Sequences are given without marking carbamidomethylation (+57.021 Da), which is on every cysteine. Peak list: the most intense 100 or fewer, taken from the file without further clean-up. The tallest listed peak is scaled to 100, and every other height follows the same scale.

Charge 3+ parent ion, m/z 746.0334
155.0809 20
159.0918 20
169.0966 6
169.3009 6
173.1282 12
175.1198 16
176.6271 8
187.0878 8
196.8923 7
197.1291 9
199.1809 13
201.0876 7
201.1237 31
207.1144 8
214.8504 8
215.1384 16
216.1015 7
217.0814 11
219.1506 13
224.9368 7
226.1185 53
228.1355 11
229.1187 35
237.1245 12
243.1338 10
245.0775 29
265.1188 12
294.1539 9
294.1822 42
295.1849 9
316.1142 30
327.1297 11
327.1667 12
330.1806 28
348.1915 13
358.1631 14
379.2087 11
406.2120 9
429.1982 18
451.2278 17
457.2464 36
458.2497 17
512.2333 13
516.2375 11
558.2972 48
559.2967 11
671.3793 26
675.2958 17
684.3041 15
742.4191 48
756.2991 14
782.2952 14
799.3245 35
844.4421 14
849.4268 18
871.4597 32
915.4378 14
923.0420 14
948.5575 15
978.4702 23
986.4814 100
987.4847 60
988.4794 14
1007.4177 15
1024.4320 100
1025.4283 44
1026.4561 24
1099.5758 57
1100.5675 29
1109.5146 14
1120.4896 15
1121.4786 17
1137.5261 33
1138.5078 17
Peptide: GPAPQTNQDDIIDEALTYFK, almost certain, 99%
Modifications: none | Formula: C99H150N24O35 | Calculated mass: 2235.0695 Da | Matched intensity: 65% | Backbone bonds with an ion: 12 of 19 | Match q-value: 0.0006 | Neutral mass: 2235.078 Da | Order not shown by the fragments: G1-P2, P4-Q5, T6-D10, F19-K20
Interpreted peaks:
294.1822 → y2
457.2464 → y3
558.2972 → y4
671.3793 → y5
742.4191 → y6
871.4597 → y7
986.4814 → y8
1099.5758 → y9
155.0809 → b2
226.1185 → b3
451.2278 → b5
1024.4320 → b10
1137.5261 → b11
1007.4177 → b10-NH3
1120.4896 → b11-NH3
169.0966 → int(PA)
197.1291 → int(LT-H2O)
201.0876 → int(EA)
201.1237 → int(DI-CO)
215.1384 → int(LT)
217.0814 → int(DE-CO)
229.1187 → int(DI)
237.1245 → int(TY-CO)
245.0775 → int(DE)
265.1188 → int(TY)
316.1142 → int(DEA)
327.1667 → int(PQT)
358.1631 → int(IDE)
429.1982 → int(IDEA)
295.1849 → y2 isotope
458.2497 → y3 isotope
559.2967 → y4 isotope
987.4847 → y8 isotope
988.4794 → y8 2nd isotope
1025.4283 → b10 isotope

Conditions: Enzyme used for proteolysis: trypsin. Fragmentation was done with HCD.